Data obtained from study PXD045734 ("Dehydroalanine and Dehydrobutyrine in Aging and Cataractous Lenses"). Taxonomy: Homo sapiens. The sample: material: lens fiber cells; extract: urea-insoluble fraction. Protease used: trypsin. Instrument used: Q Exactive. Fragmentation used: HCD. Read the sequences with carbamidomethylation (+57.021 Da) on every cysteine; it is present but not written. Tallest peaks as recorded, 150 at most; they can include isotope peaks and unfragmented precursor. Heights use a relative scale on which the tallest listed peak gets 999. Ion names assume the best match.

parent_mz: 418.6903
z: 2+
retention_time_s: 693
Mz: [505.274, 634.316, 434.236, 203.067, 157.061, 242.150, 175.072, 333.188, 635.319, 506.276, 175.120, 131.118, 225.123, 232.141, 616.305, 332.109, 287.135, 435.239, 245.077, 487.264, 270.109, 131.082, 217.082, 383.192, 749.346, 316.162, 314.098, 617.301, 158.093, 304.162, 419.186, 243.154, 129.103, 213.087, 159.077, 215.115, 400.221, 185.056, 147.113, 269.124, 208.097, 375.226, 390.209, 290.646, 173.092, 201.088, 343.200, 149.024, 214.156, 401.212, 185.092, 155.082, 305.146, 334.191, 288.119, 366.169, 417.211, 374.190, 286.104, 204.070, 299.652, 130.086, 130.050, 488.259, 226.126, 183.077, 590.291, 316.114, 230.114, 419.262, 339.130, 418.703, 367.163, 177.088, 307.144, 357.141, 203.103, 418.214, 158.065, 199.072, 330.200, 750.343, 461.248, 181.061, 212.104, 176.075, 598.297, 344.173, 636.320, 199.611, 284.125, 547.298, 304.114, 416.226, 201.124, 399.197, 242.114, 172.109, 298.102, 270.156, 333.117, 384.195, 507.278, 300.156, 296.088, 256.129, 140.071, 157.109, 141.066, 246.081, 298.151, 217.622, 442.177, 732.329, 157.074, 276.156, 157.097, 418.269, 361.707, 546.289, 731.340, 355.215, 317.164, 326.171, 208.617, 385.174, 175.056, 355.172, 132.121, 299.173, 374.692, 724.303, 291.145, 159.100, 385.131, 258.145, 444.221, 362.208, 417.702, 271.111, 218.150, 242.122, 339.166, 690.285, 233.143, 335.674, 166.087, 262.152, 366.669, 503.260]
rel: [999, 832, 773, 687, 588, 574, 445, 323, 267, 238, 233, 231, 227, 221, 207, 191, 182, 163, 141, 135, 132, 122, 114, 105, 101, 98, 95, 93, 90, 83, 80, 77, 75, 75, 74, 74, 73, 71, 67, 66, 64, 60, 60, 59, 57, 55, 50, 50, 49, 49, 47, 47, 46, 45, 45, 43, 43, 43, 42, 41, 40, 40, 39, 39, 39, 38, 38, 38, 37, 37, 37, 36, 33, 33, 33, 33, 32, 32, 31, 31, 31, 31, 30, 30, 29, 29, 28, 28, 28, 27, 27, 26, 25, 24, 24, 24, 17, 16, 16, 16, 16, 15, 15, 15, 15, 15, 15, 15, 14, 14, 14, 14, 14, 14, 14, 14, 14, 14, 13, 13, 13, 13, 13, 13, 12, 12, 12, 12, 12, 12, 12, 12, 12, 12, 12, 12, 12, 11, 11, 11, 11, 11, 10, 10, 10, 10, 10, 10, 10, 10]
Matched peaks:
- 131.08: int(TG-CO)
- 141.07: int(TG-H2O)
- 155.08: int(AT-H2O)
- 157.11: y1-H2O
- 158.09: y1-NH3
- 159.08: int(TG)
- 173.09: int(AT)
- 175.07: a2
- 175.12: y1
- 176.08: a2 M+1
- 183.08: int(EA-H2O)
- 185.06: b2-H2O
- 185.09: int(TT-H2O)
- 201.09: int(EA)
- 203.07: b2
- 203.10: int(TT)
- 204.07: b2 M+1
- 208.62: y4-H2O++
- 215.12: y2-NH3
- 217.08: int(N(deam)E-CO)
- 217.62: y4++
- 232.14: y2
- 233.14: y2 M+1
- 245.08: int(N(deam)E)
- 246.08: int(N(deam)E) M+1
- 298.10: int(N(deam)EA-H2O)
- 304.11: a3
- 314.10: b3-H2O
- 316.11: int(N(deam)EA)
- 316.16: y3-NH3
- 317.16: y3-NH3 M+1
- 332.11: b3
- 333.19: y3
- 334.19: y3 M+1
- 366.17: y7-H2O++
- 366.67: y7-H2O++ M+1
- 385.13: b4-H2O
- 416.23: y4-H2O
- 434.24: y4
- 435.24: y4 M+1
- 487.26: y5-H2O
- 505.27: y5
- 506.28: y5 M+1
- 507.28: y5 M+2
- 616.31: y6-H2O
- 634.32: y6
- 635.32: y6 M+1
- 636.32: y6 M+2
- 731.34: y7-H2O
- 749.35: y7
- 750.34: y7 M+1
Proposed peptides:
#1 SN(deam)EATTGR (prob. 99%)
Modified residues: deamidation on N2
Formula: C31H53N11O16
Mass error: -1.3 ppm
Intensity explained: 61%
Bonds covered: 7 of 7
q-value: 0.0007
Neutral mass: 835.366 Da
Stretches of unproven order: none